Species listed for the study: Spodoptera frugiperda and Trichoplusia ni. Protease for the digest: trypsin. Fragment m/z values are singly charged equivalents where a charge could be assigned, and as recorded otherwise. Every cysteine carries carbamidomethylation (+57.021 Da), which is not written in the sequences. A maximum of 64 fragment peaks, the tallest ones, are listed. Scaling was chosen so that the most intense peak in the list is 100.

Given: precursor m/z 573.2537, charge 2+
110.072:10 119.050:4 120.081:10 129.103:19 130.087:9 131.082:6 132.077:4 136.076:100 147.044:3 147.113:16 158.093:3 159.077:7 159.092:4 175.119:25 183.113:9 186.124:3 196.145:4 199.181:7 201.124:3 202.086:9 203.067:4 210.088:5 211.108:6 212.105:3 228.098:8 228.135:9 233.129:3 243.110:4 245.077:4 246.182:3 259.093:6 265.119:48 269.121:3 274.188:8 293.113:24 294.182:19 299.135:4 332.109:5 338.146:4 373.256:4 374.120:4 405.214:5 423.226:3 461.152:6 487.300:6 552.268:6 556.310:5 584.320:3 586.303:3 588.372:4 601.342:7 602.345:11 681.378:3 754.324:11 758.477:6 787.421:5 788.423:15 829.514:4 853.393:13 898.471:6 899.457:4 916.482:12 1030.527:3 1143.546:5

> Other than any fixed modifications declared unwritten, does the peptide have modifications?
No modifications to list.

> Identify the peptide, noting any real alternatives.
YEVSDEEFK
Reliability: confident, 99%
Other candidates: none

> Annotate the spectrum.
imm F 120.081, y1-18 129.103, y1-17 130.087, imm Y 136.076, y1 147.113, int SD 203.067, int DE 245.077, int EE 259.093, a2 265.119, b2 293.113, y2 294.182, int SDE 332.109, int DEE 374.120, y3-18 405.214, y3 423.226, int SDEE 461.152, y4 552.268, y6 754.324, y7 853.393

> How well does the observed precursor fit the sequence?
Error +0.4 ppm vs. calculated m/z 573.2535.

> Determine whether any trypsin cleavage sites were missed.
None were missed.

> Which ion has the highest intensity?
The ion imm Y gives the peak at m/z 136.076; it corresponds to the immonium ion of tyrosine.

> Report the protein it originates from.
SFRICE_005946 (SFRICE_005946, A0A2H1VB58, Spodoptera frugiperda), residues 91 to 99; number of other genes with the same peptide: 1.